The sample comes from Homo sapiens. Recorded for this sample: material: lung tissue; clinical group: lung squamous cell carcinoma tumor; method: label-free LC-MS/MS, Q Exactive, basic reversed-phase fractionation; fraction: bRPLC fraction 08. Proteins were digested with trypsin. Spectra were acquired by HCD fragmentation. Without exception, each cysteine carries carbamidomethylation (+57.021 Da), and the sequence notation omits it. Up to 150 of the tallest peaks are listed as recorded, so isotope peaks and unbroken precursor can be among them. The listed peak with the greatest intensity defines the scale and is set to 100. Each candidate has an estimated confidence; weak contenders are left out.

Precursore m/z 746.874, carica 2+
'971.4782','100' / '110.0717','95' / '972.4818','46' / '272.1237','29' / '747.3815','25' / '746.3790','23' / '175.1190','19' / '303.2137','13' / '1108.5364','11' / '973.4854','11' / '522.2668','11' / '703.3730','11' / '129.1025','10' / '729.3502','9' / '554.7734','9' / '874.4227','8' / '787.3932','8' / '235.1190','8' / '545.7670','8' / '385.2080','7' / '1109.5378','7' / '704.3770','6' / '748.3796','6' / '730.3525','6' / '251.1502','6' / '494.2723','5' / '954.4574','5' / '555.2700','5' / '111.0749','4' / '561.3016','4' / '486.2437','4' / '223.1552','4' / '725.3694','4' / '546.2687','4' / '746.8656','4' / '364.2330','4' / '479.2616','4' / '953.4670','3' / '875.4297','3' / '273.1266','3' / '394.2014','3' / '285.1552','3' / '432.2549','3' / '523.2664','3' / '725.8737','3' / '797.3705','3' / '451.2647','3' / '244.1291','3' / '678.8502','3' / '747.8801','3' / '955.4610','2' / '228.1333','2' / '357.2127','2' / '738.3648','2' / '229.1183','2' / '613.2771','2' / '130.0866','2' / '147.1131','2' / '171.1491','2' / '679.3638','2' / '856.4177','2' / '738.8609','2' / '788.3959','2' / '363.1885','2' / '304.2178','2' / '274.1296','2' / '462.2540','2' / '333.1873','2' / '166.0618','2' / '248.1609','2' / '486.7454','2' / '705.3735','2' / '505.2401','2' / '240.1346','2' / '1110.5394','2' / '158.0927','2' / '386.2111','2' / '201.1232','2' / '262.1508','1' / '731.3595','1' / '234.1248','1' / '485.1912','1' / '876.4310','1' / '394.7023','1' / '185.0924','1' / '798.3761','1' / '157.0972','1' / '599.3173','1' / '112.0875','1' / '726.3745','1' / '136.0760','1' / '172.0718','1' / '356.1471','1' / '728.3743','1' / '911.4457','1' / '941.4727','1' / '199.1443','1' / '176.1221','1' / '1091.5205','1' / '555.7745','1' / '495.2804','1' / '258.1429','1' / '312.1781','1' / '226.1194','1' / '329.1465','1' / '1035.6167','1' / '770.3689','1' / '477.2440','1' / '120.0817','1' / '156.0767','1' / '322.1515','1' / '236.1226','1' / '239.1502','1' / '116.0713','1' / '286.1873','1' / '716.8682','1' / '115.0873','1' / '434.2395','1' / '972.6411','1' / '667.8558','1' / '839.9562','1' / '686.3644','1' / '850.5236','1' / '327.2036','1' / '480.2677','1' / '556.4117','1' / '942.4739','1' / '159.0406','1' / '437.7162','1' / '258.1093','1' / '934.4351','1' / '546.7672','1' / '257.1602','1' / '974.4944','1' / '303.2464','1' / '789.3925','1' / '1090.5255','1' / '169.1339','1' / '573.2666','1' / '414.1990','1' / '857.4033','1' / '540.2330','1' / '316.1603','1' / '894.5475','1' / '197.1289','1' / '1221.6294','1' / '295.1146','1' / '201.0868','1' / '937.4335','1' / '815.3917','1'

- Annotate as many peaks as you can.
  y8: 971.4782
imm. H: 110.0717
y8 isotope: 972.4818
b2: 272.1237
y1: 175.1190
y2: 303.2137
y9: 1108.5364
y8 2nd isotope: 973.4854
b4: 522.2668
y9 2+: 554.7734
y7: 874.4227
y6: 787.3932
internal HP: 235.1190
y9-H2O 2+: 545.7670
b3: 385.2080
y9 isotope: 1109.5378
internal LH: 251.1502
a4: 494.2723
y8-NH3: 954.4574
y9 2+ isotope: 555.2700
imm. H isotope: 111.0749
y4: 561.3016
y8 2+: 486.2437
internal LH-CO: 223.1552
y9-H2O 2+ isotope: 546.2687
internal LLH: 364.2330
y8-H2O: 953.4670
y7 isotope: 875.4297
b2 isotope: 273.1266
y6 2+: 394.2014
y3: 432.2549
b4 isotope: 523.2664
a2: 244.1291
y8-NH3 isotope: 955.4610
a3: 357.2127
precursor-NH3 2+: 738.3648
y7-H2O: 856.4177
precursor-NH3 2+ isotope: 738.8609
y6 isotope: 788.3959
y2 isotope: 304.2178
y8 2+ isotope: 486.7454
internal EK-H2O: 240.1346
y9 2nd isotope: 1110.5394
y1-NH3: 158.0927
b3 isotope: 386.2111
internal PEEE: 485.1912
y7 2nd isotope: 876.4310
y6 2+ isotope: 394.7023
internal PS: 185.0924
internal PS-CO: 157.0972
imm. R-NH3: 112.0875
internal PEE: 356.1471
y1 isotope: 176.1221
y9-NH3: 1091.5205
y9 2+ 2nd isotope: 555.7745
a4 isotope: 495.2804
internal EK: 258.1429
y6-NH3: 770.3689
internal HPS: 322.1515
internal HP isotope: 236.1226
y2-NH3: 286.1873
y11 2+: 667.8558
b1: 159.0406
y7 2+: 437.7162
y9-H2O 2+ 2nd isotope: 546.7672
y8 3rd isotope: 974.4944
y6 2nd isotope: 789.3925
y9-H2O: 1090.5255
y7-NH3: 857.4033
internal PSPEE: 540.2330
y10: 1221.6294

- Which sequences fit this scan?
  1. (carb)-DLLHPSPEEEKR, probability 99%

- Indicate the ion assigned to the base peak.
  The signal at m/z 971.4782 corresponds to y8, namely the last 8 residues (PSPEEEKR), charge 1+.